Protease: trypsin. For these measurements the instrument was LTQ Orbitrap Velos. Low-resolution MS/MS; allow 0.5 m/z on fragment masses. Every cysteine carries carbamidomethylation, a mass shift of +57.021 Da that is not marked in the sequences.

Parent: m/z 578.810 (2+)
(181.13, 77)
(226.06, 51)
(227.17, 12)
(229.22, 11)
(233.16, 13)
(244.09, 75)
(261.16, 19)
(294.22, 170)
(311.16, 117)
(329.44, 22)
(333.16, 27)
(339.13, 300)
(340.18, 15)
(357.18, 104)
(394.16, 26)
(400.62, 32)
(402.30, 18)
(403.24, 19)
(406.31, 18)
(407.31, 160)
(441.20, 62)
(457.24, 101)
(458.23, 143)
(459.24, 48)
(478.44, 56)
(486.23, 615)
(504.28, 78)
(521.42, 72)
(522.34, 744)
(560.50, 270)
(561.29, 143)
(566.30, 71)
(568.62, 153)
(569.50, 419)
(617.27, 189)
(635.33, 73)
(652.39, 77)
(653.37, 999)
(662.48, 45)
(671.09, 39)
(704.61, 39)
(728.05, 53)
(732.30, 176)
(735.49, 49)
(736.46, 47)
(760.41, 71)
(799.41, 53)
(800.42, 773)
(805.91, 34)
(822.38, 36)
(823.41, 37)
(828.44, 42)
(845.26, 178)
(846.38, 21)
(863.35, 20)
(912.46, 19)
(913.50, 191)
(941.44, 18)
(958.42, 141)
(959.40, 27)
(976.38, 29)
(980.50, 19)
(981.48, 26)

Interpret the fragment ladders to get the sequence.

The precursor at m/z 578.810 with charge 2+ has a neutral mass of 1155.605 Da.

Starting from water plus a proton (19.018), the y series reads from the C-terminus:
y 181.13: +162.11 = an unassigned stretch
y 294.22: +113.09 = L/I
y 407.31: +113.09 = L/I
y 522.34: +115.03 = D
y 653.37: +131.03 = M
y 800.42: +147.05 = F
y 913.50: +113.08 = L/I
The gap from the last y ion to the whole peptide (MH+) is 243.11, which corresponds to perhaps D + K/Q, or E + N, or G + W, or R + S (order unknown)

b series, read from the N-terminus, beginning at a proton (1.007):
b2 244.09: +243.08 = perhaps D + K/Q, or E + N, or G + W, or R + S (order unknown)
b3 357.18: +113.09 = L/I
b 863.35: +506.17 = an unassigned stretch
b 976.38: +113.03 = L/I
Step from the final b ion to the whole peptide (MH+ - H2O): 162.22 = an unassigned stretch

These singly charged ions give only part of the sequence: <243.08>LFMDLL<162.11>. Read L as L or I.

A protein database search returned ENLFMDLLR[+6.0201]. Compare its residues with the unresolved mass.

Gap 243.08 -> EN (243.086)
Gap 162.11 -> R[+6.0201] (162.121)
The whole peptide comes to 1155.605 Da, against 1155.605 measured.

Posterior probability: 99%
Fragment annotation: 181.13 = y1 | 226.06 = b2-H2O | 244.09 = b2 | 294.22 = y2 | 339.13 = b3-H2O | 357.18 = b3 | 407.31 = y3 | 457.24 = y7^2 | 486.23 = b4-H2O | 522.34 = y4 | 569.50 = prec-H2O^2 | 617.27 = b5-H2O | 653.37 = y5 | 732.30 = b6-H2O | 800.42 = y6 | 845.26 = b7-H2O | 863.35 = b7 | 913.50 = y7 | 958.42 = b8-H2O | 976.38 = b8